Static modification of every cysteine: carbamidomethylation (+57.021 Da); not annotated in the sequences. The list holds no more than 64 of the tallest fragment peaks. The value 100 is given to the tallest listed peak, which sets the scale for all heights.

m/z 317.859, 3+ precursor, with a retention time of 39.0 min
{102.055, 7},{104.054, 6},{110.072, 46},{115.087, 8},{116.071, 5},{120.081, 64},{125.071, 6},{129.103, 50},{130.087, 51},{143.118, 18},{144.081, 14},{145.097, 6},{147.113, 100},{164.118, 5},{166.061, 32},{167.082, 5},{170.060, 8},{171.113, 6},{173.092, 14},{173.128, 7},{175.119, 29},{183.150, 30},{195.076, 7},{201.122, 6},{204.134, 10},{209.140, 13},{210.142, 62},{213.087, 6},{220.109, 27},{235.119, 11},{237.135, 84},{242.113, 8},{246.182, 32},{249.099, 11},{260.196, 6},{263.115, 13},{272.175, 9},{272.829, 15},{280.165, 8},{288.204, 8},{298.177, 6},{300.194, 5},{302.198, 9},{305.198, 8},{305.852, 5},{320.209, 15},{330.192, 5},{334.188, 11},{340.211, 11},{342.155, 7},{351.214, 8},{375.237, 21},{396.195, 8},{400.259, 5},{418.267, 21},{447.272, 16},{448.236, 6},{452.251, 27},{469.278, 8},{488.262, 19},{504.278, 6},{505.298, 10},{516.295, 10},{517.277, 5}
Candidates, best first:
1. VHPISTAVK	99%
Modifications: none; Theoretical neutral mass: 950.5549 Da; Share of listed intensity explained: 43%; Measured neutral mass: 950.555 Da
What each peak is:
- 110.072: immonium H
- 129.103: y1-H2O
- 130.087: y1-NH3
- 147.113: y1
- 201.122: y4-NH3^2+
- 209.140: a2
- 237.135: b2
- 246.182: y2
- 280.165: int(PIS-H2O)
- 298.177: int(PIS)
- 300.194: y3-NH3
- 334.188: b3
- 400.259: y4-H2O
- 418.267: y4
- 447.272: b4
- 505.298: y5
- 516.295: b5-H2O

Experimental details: Experimental condition: organism: Gallus gallus; fraction: high-pH fraction 7. Enzyme: trypsin. Measured on Q Exactive (HCD).